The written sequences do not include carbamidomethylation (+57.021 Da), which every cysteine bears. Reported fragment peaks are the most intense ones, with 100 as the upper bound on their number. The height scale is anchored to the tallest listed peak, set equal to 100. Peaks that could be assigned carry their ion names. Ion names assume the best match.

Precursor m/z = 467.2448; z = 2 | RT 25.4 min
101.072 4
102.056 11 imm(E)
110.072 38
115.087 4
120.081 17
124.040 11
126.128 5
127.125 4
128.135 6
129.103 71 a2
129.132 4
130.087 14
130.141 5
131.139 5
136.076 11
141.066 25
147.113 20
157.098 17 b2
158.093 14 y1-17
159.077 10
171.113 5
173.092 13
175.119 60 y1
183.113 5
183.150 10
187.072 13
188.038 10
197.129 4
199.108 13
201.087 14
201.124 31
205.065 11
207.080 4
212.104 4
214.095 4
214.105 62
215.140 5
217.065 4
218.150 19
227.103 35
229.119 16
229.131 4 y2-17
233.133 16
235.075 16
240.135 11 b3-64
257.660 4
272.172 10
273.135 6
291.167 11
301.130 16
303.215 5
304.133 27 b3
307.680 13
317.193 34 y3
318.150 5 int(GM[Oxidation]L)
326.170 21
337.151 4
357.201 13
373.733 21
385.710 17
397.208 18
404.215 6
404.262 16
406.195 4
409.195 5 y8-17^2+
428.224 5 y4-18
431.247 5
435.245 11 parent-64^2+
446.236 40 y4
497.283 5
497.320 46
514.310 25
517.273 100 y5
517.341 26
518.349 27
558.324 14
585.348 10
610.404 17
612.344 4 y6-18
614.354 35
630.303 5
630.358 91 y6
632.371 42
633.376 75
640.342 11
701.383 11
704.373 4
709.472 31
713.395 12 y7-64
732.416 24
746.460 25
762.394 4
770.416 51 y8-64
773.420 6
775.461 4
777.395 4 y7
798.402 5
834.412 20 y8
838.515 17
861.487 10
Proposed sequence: VGM[Oxidation]LAEAAR
Estimated confidence: very high, 99%
PTMs: oxidation on M3; Calculated mass: 932.4750 Da; Precursor error: +0.1 ppm; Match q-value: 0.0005; Protein match: Sterol regulatory element-binding protein 1 (SREBF1, P36956); Position in protein: 1109-1117; Stretches of unproven order: none

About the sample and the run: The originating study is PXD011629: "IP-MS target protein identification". Cleavage enzyme: trypsin. Fragmentation mode: HCD.